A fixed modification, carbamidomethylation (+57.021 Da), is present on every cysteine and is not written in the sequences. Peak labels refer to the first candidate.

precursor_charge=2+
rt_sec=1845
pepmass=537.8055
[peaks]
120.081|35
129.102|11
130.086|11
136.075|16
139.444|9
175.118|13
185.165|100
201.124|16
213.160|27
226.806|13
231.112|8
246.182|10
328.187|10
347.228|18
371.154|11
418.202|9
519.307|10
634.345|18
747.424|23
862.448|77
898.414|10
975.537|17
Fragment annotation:
246.182,y2 +VK
347.228,y3 +T
519.307,y5 +TA
634.345,y6 +D
747.424,y7 +L
862.448,y8 +D
975.537,y9 +L
213.160,b2 +VL
328.187,b3 +D
129.102,y1-H2O
130.086,y1-NH3
185.165,a2
201.124,internal TV
Peptide: VLDLDTATVK
How sure: confident, 99%
Mods: none; Elemental formula: C47H83N11O17; Theoretical neutral mass: 1073.5968 Da; Explained intensity: 74%; Cleavages seen: 7 of 9; Precursor neutral mass: 1073.596 Da

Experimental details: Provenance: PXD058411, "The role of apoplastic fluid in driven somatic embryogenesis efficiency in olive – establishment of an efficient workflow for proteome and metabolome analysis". Sample: Olea europaea subsp. europaea. Sample details: strain: cultivar Galega vulgar, embryogenic line; material: conditioned culture medium (secretome). Protease for the digest: trypsin. Note that the instrument was Orbitrap Exploris 240.